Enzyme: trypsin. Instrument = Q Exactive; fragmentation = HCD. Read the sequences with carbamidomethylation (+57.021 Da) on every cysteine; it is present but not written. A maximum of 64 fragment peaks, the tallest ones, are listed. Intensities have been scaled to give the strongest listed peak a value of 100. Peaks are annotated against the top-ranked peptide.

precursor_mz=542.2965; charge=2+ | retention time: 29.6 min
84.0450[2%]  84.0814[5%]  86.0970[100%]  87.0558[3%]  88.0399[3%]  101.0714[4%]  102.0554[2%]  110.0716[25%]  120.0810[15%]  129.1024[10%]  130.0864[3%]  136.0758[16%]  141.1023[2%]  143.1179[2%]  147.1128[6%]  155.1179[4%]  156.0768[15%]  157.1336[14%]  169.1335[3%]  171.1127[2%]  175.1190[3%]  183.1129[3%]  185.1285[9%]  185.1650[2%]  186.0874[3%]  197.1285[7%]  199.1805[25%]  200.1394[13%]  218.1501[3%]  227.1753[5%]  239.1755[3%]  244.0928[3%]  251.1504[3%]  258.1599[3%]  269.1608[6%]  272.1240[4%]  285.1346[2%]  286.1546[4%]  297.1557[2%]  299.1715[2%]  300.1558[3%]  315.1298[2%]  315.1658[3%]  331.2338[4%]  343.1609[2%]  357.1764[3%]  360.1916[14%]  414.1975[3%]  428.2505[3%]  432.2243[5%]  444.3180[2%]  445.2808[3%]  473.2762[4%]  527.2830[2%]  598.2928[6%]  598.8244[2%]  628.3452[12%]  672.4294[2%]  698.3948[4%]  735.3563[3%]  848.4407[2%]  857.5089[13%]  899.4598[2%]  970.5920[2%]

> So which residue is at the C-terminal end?
Residue: histidine (H).

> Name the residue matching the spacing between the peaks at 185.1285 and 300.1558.
A difference of 115.0273 is observed; it matches aspartate (D), residue mass 115.0269.

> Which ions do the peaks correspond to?
y(1) = 156.0768; y(2) = 269.1608; y(3) = 432.2243; y(5) = 628.3452; y(8) = 899.4598; b(2) = 185.1285; b(3) = 300.1558; b(4) = 357.1764; y(2)-H2O = 251.1504; a(2) = 157.1336; int VP-CO = 169.1335; int VP = 197.1285; int ADG = 244.0928; int DGV = 272.1240; int ADGV = 343.1609; int PVY = 360.1916; int PVYI = 473.2762; immonium L/I = 86.0970; immonium D = 88.0399; immonium H = 110.0716; immonium Y = 136.0758

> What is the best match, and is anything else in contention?
LADGVPVYIH
Confidence in the match: almost certain

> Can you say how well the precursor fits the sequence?
The deviation from the calculated m/z of 542.2953 is +2.2 ppm.

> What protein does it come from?
Aminotransferase (Cthe_0755, A3DDG1, Acetivibrio thermocellus), residues 133 to 142.